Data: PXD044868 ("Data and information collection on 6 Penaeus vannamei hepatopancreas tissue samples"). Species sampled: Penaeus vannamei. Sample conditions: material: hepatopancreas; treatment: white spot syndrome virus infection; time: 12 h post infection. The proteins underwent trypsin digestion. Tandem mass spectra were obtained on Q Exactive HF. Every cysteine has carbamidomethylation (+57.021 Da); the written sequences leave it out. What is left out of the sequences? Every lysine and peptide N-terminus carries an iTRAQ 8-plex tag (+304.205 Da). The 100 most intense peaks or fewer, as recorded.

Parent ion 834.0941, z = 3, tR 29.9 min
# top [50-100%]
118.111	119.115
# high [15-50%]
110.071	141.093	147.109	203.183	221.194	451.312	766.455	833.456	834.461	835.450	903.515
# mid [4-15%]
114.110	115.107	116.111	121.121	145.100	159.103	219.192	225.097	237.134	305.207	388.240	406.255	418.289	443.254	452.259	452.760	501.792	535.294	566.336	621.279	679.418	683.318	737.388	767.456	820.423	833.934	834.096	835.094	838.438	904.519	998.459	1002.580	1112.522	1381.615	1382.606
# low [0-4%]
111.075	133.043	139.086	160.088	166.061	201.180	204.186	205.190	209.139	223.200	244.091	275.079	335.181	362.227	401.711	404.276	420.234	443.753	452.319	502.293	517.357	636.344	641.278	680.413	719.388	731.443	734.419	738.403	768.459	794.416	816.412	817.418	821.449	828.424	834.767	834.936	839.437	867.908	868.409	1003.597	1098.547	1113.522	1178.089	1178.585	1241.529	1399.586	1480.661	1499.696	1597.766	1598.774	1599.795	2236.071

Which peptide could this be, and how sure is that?
1) TETTTCNEGTVVHSLDK - confident, 99%

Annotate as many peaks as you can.
| m/z | ion |
|---|---|
| 451.312 | y(1) |
| 566.336 | y(2) |
| 679.418 | y(3) |
| 766.455 | y(4) |
| 903.515 | y(5) |
| 452.259 | y(5)^2+ |
| 1002.580 | y(6) |
| 501.792 | y(6)^2+ |
| 406.255 | b(1) |
| 535.294 | b(2) |
| 636.344 | b(3) |
| 737.388 | b(4) |
| 838.438 | b(5) |
| 998.459 | b(6) |
| 1112.522 | b(7) |
| 1241.529 | b(8) |
| 1597.766 | b(12) |
| 867.908 | b(13)^2+ |
| 443.254 | y(5)-H2O^2+ |
| 719.388 | b(4)-H2O |
| 820.423 | b(5)-H2O |
| 1381.615 | b(10)-H2O |
| 1480.661 | b(11)-H2O |
| 828.424 | p-NH3^3+ |
| 209.139 | int(VH-CO) |
| 225.097 | int(HS) |
| 237.134 | int(VH) |
| 244.091 | int(NE) |
| 275.079 | int(CN) |
| 110.071 | Imm-H |
| 133.043 | Imm-C(cam) |
| 305.207 | whole tag |
| 114.110 | reporter ion |
| 115.107 | reporter ion |
| 116.111 | reporter ion |
| 118.111 | reporter ion |
| 119.115 | reporter ion |
| 121.121 | reporter ion |
| 111.075 | Imm-H isotope |
| 443.753 | y(5)-H2O^2+ isotope |
| 452.319 | y(1) isotope |
| 452.760 | y(5)^2+ isotope |
| 502.293 | y(6)^2+ isotope |
| 767.456 | y(4) isotope |
| 768.459 | y(4) 2nd isotope |
| 839.437 | b(5) isotope |
| 868.409 | b(13)^2+ isotope |
| 904.519 | y(5) isotope |
| 1113.522 | b(7) isotope |
| 1598.774 | b(12) isotope |

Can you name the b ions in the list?
b1, b2, b3, b4, b5, b6, b7, b8, b12 and b13.